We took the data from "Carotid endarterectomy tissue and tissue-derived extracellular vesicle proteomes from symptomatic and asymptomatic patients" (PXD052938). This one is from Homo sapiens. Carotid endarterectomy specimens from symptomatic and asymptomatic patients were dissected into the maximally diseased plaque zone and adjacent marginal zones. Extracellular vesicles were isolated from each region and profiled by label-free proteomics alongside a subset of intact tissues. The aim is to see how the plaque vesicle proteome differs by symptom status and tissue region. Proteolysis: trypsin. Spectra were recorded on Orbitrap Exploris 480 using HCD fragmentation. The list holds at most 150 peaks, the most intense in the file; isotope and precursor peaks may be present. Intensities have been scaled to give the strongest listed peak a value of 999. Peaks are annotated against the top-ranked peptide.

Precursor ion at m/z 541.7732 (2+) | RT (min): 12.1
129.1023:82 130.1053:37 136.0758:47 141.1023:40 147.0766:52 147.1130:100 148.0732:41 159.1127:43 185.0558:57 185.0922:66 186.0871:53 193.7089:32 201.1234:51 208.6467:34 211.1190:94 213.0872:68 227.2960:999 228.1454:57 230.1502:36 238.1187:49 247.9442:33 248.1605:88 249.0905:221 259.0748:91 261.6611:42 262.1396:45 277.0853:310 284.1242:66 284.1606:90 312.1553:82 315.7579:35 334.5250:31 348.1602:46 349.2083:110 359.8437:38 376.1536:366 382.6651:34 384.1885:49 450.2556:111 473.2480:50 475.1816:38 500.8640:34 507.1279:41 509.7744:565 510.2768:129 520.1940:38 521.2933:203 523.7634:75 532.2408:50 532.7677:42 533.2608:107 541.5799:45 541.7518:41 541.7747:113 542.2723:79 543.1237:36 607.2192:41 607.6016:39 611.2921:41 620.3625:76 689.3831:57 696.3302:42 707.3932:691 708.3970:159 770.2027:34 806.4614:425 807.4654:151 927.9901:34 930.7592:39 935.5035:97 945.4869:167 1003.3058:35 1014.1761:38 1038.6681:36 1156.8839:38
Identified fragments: y1-H2O+ 129.1023 | y1+ 147.1130 | b2-CH4SO+ 213.0872 | y2-H2O+ 230.1502 | y2+ 248.1605 | a2+ 249.0905 | b2-H2O+ 259.0748 | b2+ 277.0853 | b3-CH4SO+ 312.1553 | a3+ 348.1602 | y3+ 349.2083 | b3+ 376.1536 | y4+ 450.2556 | p-CH4SO++ 509.7744 | p-CH4SO++ isotope 510.2768 | y5+ 521.2933 | p-H2O++ 532.7677 | p-NH3++ 533.2608 | p++ 541.7747 | p++ isotope 542.2723 | y6+ 620.3625 | y7-H2O+ 689.3831 | y7+ 707.3932 | y7+ isotope 708.3970 | y8+ 806.4614 | y8+ isotope 807.4654 | y9+ 935.5035
Leading candidate: M(+15.99)EVSVATTTK
Estimated probability: 99%
Molecular formula: C44H79N11O18S
Calculated mass: 1081.5325 Da
From protein: Apolipoprotein B-100 (APOB, P04114)
Location: 3421-3430
Species: Homo sapiens
Residues the ladder does not order: none